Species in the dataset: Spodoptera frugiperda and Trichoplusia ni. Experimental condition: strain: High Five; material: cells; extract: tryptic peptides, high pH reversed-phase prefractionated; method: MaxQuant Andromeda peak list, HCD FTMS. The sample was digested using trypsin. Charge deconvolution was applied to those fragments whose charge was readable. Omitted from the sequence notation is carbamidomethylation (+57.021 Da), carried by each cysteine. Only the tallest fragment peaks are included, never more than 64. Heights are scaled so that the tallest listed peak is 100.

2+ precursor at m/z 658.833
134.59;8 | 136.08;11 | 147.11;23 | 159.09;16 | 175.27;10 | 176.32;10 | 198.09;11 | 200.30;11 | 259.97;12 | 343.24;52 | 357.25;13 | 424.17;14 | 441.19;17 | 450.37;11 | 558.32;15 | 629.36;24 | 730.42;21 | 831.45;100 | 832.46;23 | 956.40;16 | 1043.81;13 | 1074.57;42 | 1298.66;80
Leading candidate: QNGWTTASGAPVK (prob. 99%)
Theoretical neutral mass: 1315.6521 Da
Matched intensity: 53%
Backbone bonds with an ion: 7 of 12
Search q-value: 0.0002
Source protein: Ribonuclease H1-like (LOC113492828, A0A7E5VDC7)
Protein positions: 98-110
Observed mass: 1315.651 Da
Order taken from the database: Q1-N2, G3-W4, S8-A10, P11-V12
Explained peaks: y1 147.11 | Imm-W 159.09 | y3 343.24 | y6 558.32 | y7 629.36 | y8 730.42 | y9 831.45 | y11 1074.57